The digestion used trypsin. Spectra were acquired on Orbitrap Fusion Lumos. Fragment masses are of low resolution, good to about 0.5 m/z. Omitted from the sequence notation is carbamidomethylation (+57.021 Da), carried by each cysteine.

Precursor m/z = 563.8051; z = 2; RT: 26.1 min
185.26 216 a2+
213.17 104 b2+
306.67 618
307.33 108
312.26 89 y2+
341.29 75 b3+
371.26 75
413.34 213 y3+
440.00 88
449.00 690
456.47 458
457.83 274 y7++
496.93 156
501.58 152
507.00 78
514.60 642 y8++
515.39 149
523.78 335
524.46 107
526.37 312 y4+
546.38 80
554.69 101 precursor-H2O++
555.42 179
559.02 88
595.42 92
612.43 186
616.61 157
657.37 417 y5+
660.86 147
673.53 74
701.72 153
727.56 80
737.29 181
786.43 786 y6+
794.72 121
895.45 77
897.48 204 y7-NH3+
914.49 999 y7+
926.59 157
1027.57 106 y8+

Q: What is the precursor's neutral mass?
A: Computed: 1125.596 Da. Method: (m/z − 1.00728) × 2.

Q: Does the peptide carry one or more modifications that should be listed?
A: No, there is none to report.

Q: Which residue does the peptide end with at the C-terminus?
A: Arginine (R).

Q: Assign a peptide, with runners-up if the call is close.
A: {"VLQEMITHR": "99%"}